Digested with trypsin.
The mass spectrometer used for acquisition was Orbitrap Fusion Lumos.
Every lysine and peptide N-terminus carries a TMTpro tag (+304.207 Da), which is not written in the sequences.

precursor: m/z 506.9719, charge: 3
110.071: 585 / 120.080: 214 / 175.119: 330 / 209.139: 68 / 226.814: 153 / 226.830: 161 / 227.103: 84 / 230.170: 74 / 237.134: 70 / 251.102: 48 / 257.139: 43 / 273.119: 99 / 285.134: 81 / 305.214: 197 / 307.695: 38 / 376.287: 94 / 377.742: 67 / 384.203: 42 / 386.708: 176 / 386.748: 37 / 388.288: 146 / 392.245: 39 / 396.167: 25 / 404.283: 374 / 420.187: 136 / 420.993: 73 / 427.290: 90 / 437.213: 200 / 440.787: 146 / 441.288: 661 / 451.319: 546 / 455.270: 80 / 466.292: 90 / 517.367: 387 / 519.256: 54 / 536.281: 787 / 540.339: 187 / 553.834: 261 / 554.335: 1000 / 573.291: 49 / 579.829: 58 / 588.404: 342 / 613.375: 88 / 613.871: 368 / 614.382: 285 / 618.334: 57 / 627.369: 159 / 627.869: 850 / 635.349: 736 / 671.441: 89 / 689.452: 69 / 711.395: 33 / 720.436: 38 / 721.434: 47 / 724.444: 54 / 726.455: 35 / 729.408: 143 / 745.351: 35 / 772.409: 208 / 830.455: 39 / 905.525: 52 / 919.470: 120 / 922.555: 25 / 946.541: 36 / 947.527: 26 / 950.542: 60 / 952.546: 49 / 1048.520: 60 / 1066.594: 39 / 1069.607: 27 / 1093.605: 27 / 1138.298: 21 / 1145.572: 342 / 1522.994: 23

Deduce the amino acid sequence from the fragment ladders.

The precursor has m/z 506.9719 and charge 3+, which gives a neutral mass of 1517.894 Da.

y-ion ladder, read starting at the C-terminus, from H2O plus a proton (19.018):
y1 451.319: +432.301 = K(+304.21)
y2 614.382: +163.063 = Y
y3 729.408: +115.026 = D
y4 830.455: +101.047 = T
Remaining mass between the last y ion and MH+: 688.45 = a gap, not read here

b series, N-terminal end first, starting from the mass of a proton (1.007):
b1 404.283: +403.276 = V with the terminal +304.21
b2 517.367: +113.084 = L/I
b3 588.404: +71.037 = A
b4 689.452: +101.048 = T
b6 905.525: +216.073 = a mass that would fit D + T, or E + S
Interval from the last b ion to the full peptide (MH+ less H2O): 595.37 = a mass that would fit K(+304.21) + Y

The peptide assignment is VLATTDYK, for which the calculated mass is 1517.895 Da. Note that the steps do not separate L from I.

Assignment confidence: secure, 99%
Fragment annotation: cleaved tag at 305.214, y2^2 at 307.695, a1 at 376.287, b1 at 404.283, y1 at 451.319, b2 at 517.367, b3 at 588.404, y2 at 614.382, b4-18 at 671.441, b4 at 689.452, y3-18 at 711.395, y3 at 729.408, y4 at 830.455, b6 at 905.525
Probably mixed in: SGKPEFHVVFDR, charge 4, m/z 507.29; its peaks: y1 at 175.119, y3 at 437.213, y4 at 536.281, y5 at 635.349, y6 at 772.409, y8 at 1048.520, y9 at 1145.572